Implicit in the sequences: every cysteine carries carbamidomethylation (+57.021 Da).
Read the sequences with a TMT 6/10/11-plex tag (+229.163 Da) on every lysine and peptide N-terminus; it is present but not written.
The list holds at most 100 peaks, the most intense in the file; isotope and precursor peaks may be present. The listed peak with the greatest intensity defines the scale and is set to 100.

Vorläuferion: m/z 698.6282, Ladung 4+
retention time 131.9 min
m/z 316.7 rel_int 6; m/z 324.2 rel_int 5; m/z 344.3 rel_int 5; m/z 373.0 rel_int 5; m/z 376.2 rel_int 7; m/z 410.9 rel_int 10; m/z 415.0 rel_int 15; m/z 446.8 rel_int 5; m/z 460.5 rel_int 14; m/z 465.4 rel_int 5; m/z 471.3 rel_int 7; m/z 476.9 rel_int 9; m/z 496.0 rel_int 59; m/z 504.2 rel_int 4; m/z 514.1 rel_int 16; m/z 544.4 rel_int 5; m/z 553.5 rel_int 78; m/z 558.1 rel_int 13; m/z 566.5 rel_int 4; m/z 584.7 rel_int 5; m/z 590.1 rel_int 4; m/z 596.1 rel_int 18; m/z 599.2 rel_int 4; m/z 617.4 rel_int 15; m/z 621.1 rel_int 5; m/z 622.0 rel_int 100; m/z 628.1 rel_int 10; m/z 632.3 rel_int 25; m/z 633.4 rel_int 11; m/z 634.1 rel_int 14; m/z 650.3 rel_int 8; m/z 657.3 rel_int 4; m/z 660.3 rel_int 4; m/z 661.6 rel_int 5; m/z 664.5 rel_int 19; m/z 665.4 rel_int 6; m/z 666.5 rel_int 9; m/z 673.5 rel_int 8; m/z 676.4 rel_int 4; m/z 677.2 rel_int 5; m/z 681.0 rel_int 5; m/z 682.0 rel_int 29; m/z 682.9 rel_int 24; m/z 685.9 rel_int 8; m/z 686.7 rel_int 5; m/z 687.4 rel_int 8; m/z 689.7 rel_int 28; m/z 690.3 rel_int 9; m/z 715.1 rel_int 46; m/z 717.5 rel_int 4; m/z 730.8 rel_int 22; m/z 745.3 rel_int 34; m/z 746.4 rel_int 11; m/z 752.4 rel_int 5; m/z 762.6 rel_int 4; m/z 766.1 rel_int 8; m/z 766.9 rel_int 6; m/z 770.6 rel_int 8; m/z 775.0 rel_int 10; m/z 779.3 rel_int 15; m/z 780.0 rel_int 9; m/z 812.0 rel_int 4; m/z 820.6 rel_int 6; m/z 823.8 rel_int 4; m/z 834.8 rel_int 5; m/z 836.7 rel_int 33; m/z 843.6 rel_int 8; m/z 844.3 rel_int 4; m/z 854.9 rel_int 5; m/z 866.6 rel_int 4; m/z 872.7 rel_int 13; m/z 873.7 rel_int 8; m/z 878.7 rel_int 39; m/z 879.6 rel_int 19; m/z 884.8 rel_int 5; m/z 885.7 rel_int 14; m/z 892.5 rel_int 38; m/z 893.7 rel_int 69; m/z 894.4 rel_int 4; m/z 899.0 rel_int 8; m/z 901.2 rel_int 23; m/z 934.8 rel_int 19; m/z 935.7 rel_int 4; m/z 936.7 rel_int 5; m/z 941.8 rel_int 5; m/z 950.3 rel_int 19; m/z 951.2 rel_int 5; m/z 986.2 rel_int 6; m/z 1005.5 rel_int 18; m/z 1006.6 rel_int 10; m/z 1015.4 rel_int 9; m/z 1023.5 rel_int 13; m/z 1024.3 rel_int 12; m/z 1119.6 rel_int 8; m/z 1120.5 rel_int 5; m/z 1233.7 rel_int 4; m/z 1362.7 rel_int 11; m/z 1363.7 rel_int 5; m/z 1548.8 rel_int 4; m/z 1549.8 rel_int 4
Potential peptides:
- LASYLDNVQALQEANADLEQK - 90%
PTMs: only the fixed ones | Elemental formula: C116[13C]8H201N29[15N]2O41 | Theoretical neutral mass: 2790.4805 Da | Share of listed intensity explained: 20% | Backbone bonds with an ion: 7 of 20 | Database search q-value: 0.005 | Protein match: Keratin, type I cytoskeletal 25 (Krt25, Q6IFX0) | Location: 86-106 | Taxon: Rattus norvegicus | Residues the ladder does not order: L1-Y4, L5-D6, A10-D17, L18-Q20
Ion assignments:
553.5: b(8)++
893.7: y(14)++
892.5: b(6)
664.5: b(4)
617.4: b(9)++
1023.5: b(17)++
780.0: y(12)++
843.6: y(5)-H2O
376.2: y(1)
665.4: b(4) isotope
1233.7: b(9)

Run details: The sample derives from Rattus norvegicus. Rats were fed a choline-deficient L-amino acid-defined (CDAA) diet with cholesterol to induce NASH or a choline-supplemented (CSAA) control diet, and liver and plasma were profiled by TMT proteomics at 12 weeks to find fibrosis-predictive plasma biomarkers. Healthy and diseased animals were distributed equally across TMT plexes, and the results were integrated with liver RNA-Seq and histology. Recorded for this sample: strain: Han Wistar (RjHan:WI); time: 12 weeks on diet; diet: CDAA and CSAA animals mixed in one TMT plex. Proteolysis: trypsin. The peptide ions were fragmented by CID; the mass spectrometer was Orbitrap Fusion Lumos. Fragment tolerance: 0.5 m/z.